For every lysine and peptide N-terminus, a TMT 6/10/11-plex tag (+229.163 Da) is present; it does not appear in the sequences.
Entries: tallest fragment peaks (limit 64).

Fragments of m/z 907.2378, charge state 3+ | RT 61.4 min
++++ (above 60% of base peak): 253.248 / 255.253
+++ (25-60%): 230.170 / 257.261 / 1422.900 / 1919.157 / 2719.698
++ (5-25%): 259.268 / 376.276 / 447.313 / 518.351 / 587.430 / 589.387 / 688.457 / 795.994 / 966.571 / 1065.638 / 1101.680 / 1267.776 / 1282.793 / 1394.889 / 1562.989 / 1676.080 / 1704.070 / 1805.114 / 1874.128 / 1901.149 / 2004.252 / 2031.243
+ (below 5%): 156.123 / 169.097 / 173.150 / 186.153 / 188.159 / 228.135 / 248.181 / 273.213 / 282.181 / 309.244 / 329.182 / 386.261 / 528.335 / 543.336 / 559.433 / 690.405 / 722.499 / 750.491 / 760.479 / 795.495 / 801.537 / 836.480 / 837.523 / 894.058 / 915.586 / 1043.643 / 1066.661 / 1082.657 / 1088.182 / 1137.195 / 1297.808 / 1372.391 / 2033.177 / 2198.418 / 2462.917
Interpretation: KYSEVKPALTNLVAAAK
Estimated confidence: almost certain, 99%
Close rivals: -
Modified residues: only the fixed ones
Formula: C114[13C]16H219N25[15N]4O32
Precursor error: +3.5 ppm
Intensity explained: 46%
Cleavages seen: 16 of 16
Organism: Pisum sativum
Precursor neutral mass: 2718.692 Da
Order not shown by the fragments: none
Ion assignments:
230.17,whole tag
282.18,int. PAL
329.18,int. LTN
376.28,y1
447.31,y2
518.35,y3
559.43,a1
587.43,b1
589.39,y4
688.46,y5
722.50,a2
750.49,b2
760.48,b7^2
795.99,b8^2
801.54,y6
837.52,b3
894.06,b10-H2O^2
915.59,y7
966.57,b4
1065.64,b5
1101.68,b14^2
1137.20,b15^2
1297.81,y11
1422.90,b6
1676.08,a9
1704.07,b9
1805.11,b10
1901.15,b11-H2O
1919.16,b11
2719.70,p

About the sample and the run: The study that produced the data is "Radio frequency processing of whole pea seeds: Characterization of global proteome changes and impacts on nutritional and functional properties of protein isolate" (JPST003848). Source species: Lathyrus oleraceus subsp. oleraceus. Protease for the digest: trypsin. The measurements were made on Q Exactive.